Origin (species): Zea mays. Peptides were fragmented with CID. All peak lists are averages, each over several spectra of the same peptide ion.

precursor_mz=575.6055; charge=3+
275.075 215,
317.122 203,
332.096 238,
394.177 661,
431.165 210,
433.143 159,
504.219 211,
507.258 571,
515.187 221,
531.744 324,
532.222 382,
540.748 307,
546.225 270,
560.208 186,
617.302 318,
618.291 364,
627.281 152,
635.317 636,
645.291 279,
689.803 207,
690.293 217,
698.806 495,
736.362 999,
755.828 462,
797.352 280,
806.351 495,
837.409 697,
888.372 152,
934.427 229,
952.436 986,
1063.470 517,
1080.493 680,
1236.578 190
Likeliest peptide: ITNC[Carbamidomethyl]GVQDTTQIHTH (99%)
Mods: carbamidomethylation on C4 | Elemental formula: C70H113N23O26S | Residues whose order the peaks leave open: H13-H15
Peak assignments:
| m/z | ion |
|---|---|
| 736.362 | y6 |
| 952.436 | y8 |
| 837.409 | y7 |
| 1080.493 | y9 |
| 394.177 | y3 |
| 635.317 | y5 |
| 507.258 | y4 |
| 1063.470 | y9-NH3 |
| 806.351 | y14^2+ |
| 698.806 | y12^2+ |
| 755.828 | y13^2+ |
| 618.291 | y5-NH3 |
| 531.744 | y9-H2O^2+ |
| 617.302 | y5-H2O |
| 540.748 | y9^2+ |
| 797.352 | y14-H2O^2+ |
| 645.291 | b6 |
| 546.225 | b5 |
| 332.096 | int. NC[Carbamidomethyl]G |
| 934.427 | y8-H2O |
| 690.293 | y12-NH3^2+ |
| 275.075 | int. NC[Carbamidomethyl] |
| 504.219 | y13^3+ |
| 431.165 | int. NC[Carbamidomethyl]GV |
| 689.803 | y12-H2O^2+ |
| 317.122 | int. C[Carbamidomethyl]GV |
| 1236.578 | y11 |
| 433.143 | int. TNC[Carbamidomethyl]G |
| 888.372 | b8 |
| 627.281 | b6-H2O |